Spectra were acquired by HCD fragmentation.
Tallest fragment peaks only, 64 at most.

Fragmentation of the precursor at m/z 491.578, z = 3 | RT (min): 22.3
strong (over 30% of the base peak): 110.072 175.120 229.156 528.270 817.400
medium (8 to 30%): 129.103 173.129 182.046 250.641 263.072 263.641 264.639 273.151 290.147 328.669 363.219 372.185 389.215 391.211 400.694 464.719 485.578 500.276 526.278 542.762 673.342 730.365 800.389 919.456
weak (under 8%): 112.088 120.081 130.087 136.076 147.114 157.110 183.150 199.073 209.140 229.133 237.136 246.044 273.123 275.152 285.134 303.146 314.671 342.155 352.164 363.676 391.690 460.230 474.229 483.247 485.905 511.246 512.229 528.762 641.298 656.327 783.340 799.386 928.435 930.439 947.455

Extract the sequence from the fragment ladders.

The precursor has m/z 491.578 and charge 3+, which gives a neutral mass of 1471.712 Da.

In the y series, reading runs from the C-terminus and begins at water plus a proton (19.018):
y1 175.120: +156.102 = R
y2 290.147: +115.027 = D
y3 389.215: +99.068 = V
y4 526.278: +137.063 = H
y5 673.342: +147.064 = F
y6 730.365: +57.023 = G
y7 817.400: +87.035 = S
How far from the last y ion to MH+? 655.32 = a gap, left open

b series, read from the N-terminus, starting from a proton (1.007):
b ion 391.211: +390.204 = a gap, left open
b ion 528.270: +137.059 = H
b ion 656.327: +128.057 = Q
b ion 800.389: +144.062 = a gap consistent with G + S
b ion 947.455: +147.066 = F

Sequence with mass gaps: [gap 390.204]HQSGFHVDR.

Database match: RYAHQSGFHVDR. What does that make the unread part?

RYA accounts for the 390.204 gap (calc. 390.202).
Total: 1471.707 Da calculated, 1471.712 Da from the precursor.

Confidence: very strong
Peaks accounted for: b4 at 528.270, y1 at 175.120, immonium H at 110.072, y7 at 817.400, b3 at 391.211, y4 at 526.278, y6 at 730.365, a4 at 500.276, y3 at 389.215, b5++ at 328.669, y4++ at 263.641, a3 at 363.219, b4++ at 264.639, a8 at 919.456, y2 at 290.147, b6++ at 372.185, b7 at 800.389, b7++ at 400.694, b9++ at 542.762, y8-NH3++ at 464.719, y5 at 673.342, prec-H2O+++ at 485.578, b8 at 947.455, immonium F at 120.081, prec-NH3+++ at 485.905, int(HV) at 237.136, b7-H2O++ at 391.690, y8-NH3 at 928.435, immonium Y at 136.076, y1-H2O at 157.110, b8++ at 474.229, int(HV-CO) at 209.140, b5 at 656.327, y7-H2O at 799.386, int(HVD) at 352.164, int(GFH) at 342.155, immonium R-NH3 at 112.088, b2-NH3 at 303.146, y2-NH3 at 273.123, b11-NH3++ at 641.298, b4-NH3 at 511.246, int(FH) at 285.134